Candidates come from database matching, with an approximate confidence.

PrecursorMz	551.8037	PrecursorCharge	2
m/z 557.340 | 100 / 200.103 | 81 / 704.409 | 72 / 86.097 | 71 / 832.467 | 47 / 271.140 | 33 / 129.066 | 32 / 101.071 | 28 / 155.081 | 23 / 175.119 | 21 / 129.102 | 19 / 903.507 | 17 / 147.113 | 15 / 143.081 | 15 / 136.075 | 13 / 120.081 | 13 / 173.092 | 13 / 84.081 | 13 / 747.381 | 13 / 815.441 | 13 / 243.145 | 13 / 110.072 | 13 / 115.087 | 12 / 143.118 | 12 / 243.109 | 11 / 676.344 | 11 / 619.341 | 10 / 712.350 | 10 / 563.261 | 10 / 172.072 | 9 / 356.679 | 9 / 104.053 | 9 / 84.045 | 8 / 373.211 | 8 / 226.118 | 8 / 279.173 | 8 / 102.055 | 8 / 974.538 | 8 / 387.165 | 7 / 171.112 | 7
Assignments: 557.34 is y5, 200.10 is b3, 704.41 is y6, 86.10 is L/I immonium, 832.47 is y7, 271.14 is b4, 129.07 is b2, 101.07 is a2, 155.08 is internal TA-H2O, 175.12 is y1, 903.51 is y8, 143.08 is internal AA, 120.08 is F immonium, 173.09 is internal TA, 815.44 is y7-NH3, 243.15 is a4, 115.09 is internal AA-CO, 84.05 is Q-NH3 immonium, 279.17 is y5^2, 974.54 is y9
ID: GAAAQFPLTAR
Estimated probability: 0.99
Modified residues: none; Calculated monoisotopic mass: 1101.5931 Da; Explained intensity: 75%; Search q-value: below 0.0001

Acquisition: The sample is from Paracoccus denitrificans SD1. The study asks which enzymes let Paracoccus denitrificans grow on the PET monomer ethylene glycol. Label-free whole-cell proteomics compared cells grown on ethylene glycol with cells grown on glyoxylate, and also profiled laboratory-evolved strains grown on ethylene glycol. Recorded for this sample: material: cells. Proteins were proteolysed with trypsin. Fragment spectra were generated by HCD and measured on Orbitrap Exploris 480.